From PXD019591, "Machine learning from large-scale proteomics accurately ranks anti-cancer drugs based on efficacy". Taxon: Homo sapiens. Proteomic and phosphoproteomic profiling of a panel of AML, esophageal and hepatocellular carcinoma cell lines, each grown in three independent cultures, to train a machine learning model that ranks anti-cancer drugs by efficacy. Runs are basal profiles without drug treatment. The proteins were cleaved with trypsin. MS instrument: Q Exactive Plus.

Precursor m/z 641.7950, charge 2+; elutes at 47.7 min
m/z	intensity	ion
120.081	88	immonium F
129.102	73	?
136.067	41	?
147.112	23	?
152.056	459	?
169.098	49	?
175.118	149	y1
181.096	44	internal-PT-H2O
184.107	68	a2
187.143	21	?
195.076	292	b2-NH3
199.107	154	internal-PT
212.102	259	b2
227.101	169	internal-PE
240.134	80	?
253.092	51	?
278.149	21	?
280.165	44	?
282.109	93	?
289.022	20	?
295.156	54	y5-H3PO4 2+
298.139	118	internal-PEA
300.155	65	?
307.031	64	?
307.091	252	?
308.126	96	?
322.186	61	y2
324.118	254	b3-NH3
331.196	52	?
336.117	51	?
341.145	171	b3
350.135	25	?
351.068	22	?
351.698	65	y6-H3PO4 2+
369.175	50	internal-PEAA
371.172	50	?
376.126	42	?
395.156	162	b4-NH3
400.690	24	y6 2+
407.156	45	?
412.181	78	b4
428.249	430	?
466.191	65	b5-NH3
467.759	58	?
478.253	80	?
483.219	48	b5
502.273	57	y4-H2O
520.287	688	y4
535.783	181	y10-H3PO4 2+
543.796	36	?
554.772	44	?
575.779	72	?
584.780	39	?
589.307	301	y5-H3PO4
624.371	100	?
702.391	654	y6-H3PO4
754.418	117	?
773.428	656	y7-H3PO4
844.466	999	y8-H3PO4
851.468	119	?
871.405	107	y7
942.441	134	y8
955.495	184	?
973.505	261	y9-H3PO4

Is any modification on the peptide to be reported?
Yes, it bears phosphorylation on S7.

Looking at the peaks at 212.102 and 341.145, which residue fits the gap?
It works out to 129.043, which fits glutamate (E) (residue mass 129.043).

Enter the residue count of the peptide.
Its length is 11 residues.

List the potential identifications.
#1 NPEAALS[Phospho]PTFR, probability 0.99

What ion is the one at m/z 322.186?
m/z 322.186 is assigned as y2, that is, the last 2 residues (FR), charge 1+.

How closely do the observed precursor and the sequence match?
The mass error is 0.0 ppm, as the calculated m/z is 641.7950.

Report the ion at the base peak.
m/z 844.466 corresponds to y8-H3PO4, i.e. the last 8 residues (AALSPTFR), charge 1+ after loss of phosphoric acid.

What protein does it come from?
N(6)-adenosine-methyltransferase catalytic subunit METTL3 (METTL3, Q86U44), residues 37 to 47.